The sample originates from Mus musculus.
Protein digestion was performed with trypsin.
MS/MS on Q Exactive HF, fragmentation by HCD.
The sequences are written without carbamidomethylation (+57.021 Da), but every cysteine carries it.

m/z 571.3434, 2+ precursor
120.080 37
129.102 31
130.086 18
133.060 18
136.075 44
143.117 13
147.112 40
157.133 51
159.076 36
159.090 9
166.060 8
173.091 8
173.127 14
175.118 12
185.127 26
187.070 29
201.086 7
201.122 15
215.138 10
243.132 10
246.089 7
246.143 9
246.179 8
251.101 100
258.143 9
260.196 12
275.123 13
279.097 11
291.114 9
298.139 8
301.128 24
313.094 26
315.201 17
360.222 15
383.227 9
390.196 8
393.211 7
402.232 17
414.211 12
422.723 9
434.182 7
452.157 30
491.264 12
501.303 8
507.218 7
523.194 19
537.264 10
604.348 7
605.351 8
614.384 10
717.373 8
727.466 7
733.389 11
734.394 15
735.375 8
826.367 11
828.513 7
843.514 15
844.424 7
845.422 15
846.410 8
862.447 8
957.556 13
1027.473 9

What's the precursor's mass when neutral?
From (m/z − 1.00728) × 2 we get 1140.672 Da.

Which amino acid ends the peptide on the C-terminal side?
Lysine, i.e. K.

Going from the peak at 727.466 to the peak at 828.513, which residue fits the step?
The separation is 101.047, consistent with threonine (T) at residue mass 101.048.

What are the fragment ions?
* 147.112 = y1 +K
* 315.201 = y3 +PA
* 402.232 = y4 +S
* 501.303 = y5 +V
* 614.384 = y6 +L
* 727.466 = y7 +L
* 828.513 = y8 +T
* 957.556 = y9 +E
* 185.127 = b2 +AI
* 129.102 = y1-H2O
* 130.086 = y1-NH3
* 201.122 = y2-NH3
* 157.133 = a2

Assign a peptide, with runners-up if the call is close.
AIETLLVSPAK (confidence 99%)
Likely also present: DYQELMNVK/2 at m/z 570.27, with y2 246.179, b2 279.097, y3 360.222, y4 491.264, y5 604.348, y6 733.389